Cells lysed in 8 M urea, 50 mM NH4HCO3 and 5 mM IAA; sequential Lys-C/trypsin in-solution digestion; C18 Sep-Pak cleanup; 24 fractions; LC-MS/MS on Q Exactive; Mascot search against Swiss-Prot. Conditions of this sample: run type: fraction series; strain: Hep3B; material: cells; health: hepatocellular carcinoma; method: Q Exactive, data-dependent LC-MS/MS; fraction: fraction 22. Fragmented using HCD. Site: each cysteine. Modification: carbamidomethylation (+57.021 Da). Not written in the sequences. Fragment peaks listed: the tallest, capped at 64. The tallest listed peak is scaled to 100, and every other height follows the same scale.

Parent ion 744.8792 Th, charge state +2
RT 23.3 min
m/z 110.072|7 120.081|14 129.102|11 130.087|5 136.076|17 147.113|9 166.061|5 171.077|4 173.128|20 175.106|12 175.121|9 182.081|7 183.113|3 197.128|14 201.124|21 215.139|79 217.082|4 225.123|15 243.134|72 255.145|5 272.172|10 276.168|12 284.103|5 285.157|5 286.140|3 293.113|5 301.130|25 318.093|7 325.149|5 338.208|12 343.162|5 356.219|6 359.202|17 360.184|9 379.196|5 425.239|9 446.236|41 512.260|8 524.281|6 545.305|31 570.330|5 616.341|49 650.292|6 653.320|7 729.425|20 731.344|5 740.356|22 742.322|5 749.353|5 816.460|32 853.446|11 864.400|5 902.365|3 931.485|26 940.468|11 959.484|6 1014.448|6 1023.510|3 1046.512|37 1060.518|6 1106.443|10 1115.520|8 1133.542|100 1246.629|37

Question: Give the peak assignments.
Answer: int LS-CO at 173.128, y1 at 175.121, int LS-H2O at 183.113, int LS at 201.124, a2 at 215.139, b2-H2O at 225.123, b2 at 243.134, y2-NH3 at 255.145, y2 at 272.172, int SDD at 318.093, b3-H2O at 338.208, b3 at 356.219, y3 at 359.202, b4-H2O at 425.239, y4 at 446.236, y5 at 545.305, y6 at 616.341, y7 at 729.425, b7-H2O at 742.322, y8 at 816.460, y9 at 931.485, y10 at 1046.512, y11 at 1133.542, y12 at 1246.629

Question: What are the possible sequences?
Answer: ELLSDDSLAVSSPR
Assignment confidence: high
Other candidates: -

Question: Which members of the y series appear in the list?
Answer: y1, y2, y3, y4, y5, y6, y7, y8, y9, y10, y11 and y12.